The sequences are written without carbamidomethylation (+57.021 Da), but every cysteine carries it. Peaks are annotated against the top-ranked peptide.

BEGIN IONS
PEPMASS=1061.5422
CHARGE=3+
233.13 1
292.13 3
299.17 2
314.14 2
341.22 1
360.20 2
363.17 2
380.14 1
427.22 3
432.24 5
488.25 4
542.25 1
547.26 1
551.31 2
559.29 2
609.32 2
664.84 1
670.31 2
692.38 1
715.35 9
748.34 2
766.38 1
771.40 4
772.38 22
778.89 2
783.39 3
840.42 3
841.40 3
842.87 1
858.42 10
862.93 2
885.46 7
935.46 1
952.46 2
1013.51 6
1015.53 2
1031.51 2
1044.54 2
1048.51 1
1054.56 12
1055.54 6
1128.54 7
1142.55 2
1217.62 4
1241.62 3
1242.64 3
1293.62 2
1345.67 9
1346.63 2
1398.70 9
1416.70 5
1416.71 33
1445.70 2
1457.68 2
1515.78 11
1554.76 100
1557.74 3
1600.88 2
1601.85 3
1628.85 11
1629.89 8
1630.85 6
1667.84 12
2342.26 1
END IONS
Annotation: y3 at 432.24 | y4 at 547.26 | y6 at 715.35 | y7 at 772.38 | y8 at 885.46 | y9 at 1013.51 | y10 at 1128.54 | y11 at 1241.62 | y13 at 1457.68 | y14 at 1554.76 | y15 at 1667.84 | b7 at 771.40 | b8 at 858.42 | b10 at 1054.56 | b11 at 1217.62 | b11++ at 609.32 | b12 at 1345.67 | b13 at 1416.71 | b14 at 1515.78 | b15 at 1628.85 | b8-H2O at 840.42 | b8-NH3 at 841.40 | b12-NH3++ at 664.84 | b13-H2O at 1398.70 | p-H2O+++ at 1055.54 | internal-YQ at 292.13 | internal-PSE at 314.14 | internal-YQA at 363.17 | internal-IPSE at 427.22 | internal-PVYQ at 488.25 | internal-PSEID at 542.25 | internal-PVYQA at 559.29
Interpretation: ERVIDSASPVYQAVIPSEIDQLGPADWAR
Est. probability: 99%
Mass error: +0.1 ppm; Matched intensity: 81%; Bond coverage: 17 of 28; Protein: LIM domain-binding protein 3a isoform X5 (ldb3a, A0AC58H287); Protein positions: 198-226; Protein's organism: Danio rerio; Neutral mass: 3181.605 Da; Order not fixed by the main ion series: E1-A7, P9-V10, S17-E18, P24-A25, W27-R29

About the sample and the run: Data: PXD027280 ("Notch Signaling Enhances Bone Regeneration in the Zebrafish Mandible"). The sample comes from Danio rerio. The study asks how Notch signaling affects bone regeneration after mandibular injury in zebrafish, using pharmacological Notch inhibition and conditional transgenic Notch stimulation. Proteomics of the regenerating mandible tissue was used to examine how Notch shapes the metabolic landscape of the callus. Recorded for this sample: material: regenerating mandible tissue. Enzymatic digestion was performed using trypsin. Instrument for these spectra: Q Exactive HF. Charge deconvolution was applied to those fragments whose charge was readable.